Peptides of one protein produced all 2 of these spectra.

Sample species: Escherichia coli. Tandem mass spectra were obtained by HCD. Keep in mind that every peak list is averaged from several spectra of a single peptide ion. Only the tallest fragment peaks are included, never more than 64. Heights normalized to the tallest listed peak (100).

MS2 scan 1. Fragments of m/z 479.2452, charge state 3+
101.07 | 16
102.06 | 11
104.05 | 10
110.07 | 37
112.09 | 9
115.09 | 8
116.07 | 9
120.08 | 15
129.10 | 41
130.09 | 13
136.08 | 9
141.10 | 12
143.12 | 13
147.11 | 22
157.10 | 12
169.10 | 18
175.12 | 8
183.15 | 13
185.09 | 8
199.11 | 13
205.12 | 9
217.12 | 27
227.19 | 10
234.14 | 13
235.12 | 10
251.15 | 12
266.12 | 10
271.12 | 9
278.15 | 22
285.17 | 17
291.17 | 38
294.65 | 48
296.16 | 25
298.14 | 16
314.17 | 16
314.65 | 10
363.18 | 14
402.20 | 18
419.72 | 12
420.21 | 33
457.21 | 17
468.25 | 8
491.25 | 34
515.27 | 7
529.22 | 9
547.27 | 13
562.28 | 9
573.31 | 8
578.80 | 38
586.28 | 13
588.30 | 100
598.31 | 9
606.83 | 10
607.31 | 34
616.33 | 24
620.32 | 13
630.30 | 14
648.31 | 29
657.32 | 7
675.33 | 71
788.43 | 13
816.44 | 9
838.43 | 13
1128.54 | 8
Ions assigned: [(147.11, "y1"), (234.14, "y2"), (291.17, "y3"), (420.21, "y4"), (491.25, "y5"), (588.30, "y6"), (294.65, "y6++"), (675.33, "y7"), (217.12, "b3++"), (547.27, "b4"), (648.31, "b5"), (129.10, "y1-H2O"), (130.09, "y1-NH3"), (402.20, "y4-H2O"), (657.32, "y7-H2O"), (271.12, "b2-NH3"), (630.30, "b5-H2O"), (1128.54, "b10-NH3"), (620.32, "a5"), (141.10, "internal PA-CO"), (157.10, "internal SP-CO"), (169.10, "internal PA"), (185.09, "internal SP"), (298.14, "internal PAE"), (102.06, "imm E"), (104.05, "imm M"), (112.09, "imm R-NH3")]
Sequence: MRL(+31.99)NTLSPAEGSK, confident

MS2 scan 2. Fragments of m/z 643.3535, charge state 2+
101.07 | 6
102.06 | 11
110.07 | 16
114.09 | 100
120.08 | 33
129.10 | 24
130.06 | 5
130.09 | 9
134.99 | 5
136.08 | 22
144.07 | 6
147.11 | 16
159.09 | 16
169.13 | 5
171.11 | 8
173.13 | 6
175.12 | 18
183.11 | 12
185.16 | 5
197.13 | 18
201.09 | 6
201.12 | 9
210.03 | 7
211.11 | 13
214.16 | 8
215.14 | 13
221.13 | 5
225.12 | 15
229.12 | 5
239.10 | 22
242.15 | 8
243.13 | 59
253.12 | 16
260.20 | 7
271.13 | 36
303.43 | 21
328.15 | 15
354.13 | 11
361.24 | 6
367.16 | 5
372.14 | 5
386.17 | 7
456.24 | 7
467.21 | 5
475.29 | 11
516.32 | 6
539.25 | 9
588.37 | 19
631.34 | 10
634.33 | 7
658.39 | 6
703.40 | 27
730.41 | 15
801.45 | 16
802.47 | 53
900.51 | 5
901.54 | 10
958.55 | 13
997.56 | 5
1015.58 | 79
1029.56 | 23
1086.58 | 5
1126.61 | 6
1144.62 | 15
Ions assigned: [(147.11, "y1"), (260.20, "y2"), (361.24, "y3"), (475.29, "y4"), (588.37, "y5"), (703.40, "y6"), (802.47, "y7"), (901.54, "y8"), (958.55, "y9"), (1015.58, "y10"), (1144.62, "y11"), (271.13, "b2"), (328.15, "b3"), (129.10, "y1-H2O"), (130.09, "y1-NH3"), (1126.61, "y11-H2O"), (253.12, "b2-H2O"), (367.16, "b4-H2O"), (114.09, "a1"), (243.13, "a2"), (197.13, "internal TL-H2O"), (201.12, "internal DL-CO"), (215.14, "internal TL"), (229.12, "internal DL"), (102.06, "imm E")]
Sequence: (+42.01)-VEGGVVDLNTLK, confident

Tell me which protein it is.
Large ribosomal subunit protein uL15 (rplO, P02413).

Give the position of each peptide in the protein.
MRLNTLSPAEGSK (1-13), VEGGVVDLNTLK (85-96).

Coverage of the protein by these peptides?
Covered: 25 of 144 residues = 17%.